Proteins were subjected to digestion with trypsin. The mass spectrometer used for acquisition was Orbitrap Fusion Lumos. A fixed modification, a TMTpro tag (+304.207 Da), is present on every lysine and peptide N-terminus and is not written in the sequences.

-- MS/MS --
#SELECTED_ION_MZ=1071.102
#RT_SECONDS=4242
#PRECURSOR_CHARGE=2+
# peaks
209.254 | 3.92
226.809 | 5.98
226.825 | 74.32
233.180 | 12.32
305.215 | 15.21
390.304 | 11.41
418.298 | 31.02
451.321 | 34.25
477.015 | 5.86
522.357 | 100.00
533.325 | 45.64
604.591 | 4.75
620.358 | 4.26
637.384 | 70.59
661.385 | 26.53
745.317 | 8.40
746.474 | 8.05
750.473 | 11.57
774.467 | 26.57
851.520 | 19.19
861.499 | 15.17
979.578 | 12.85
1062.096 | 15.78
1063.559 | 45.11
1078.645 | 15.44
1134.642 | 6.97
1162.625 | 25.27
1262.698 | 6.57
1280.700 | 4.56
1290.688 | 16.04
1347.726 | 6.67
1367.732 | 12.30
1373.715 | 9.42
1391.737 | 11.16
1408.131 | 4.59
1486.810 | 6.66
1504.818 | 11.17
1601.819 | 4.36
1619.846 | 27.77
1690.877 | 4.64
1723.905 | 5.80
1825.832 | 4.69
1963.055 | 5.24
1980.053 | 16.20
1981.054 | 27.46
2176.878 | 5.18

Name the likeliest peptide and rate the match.
IDQLSSDVQTLN(deam)AK (very strong, 99%)

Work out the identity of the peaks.
m/z 451.321: y(1)
m/z 522.357: y(2)
m/z 637.384: y(3)
m/z 750.473: y(4)
m/z 851.520: y(5)
m/z 979.578: y(6)
m/z 1078.645: y(7)
m/z 1280.700: y(9)
m/z 1367.732: y(10)
m/z 1723.905: y(13)
m/z 418.298: b(1)
m/z 533.325: b(2)
m/z 661.385: b(3)
m/z 774.467: b(4)
m/z 861.499: b(5)
m/z 1063.559: b(7)
m/z 1162.625: b(8)
m/z 1290.688: b(9)
m/z 1391.737: b(10)
m/z 1504.818: b(11)
m/z 1619.846: b(12)
m/z 1690.877: b(13)
m/z 620.358: y(3)-17
m/z 1262.698: y(9)-18
m/z 1373.715: b(10)-18
m/z 1486.810: b(11)-18
m/z 390.304: a(1)
m/z 746.474: a(4)
m/z 1062.096: parent-18^2
m/z 305.215: cleaved tag

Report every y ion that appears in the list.
y1, y2, y3, y4, y5, y6, y7, y9, y10 and y13.

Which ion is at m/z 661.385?
The ion b(3) accounts for m/z 661.385: the first 3 residues (IDQ), charge 1+.

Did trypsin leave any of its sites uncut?
It has none.

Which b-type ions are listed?
b1, b2, b3, b4, b5, b7, b8, b9, b10, b11, b12 and b13.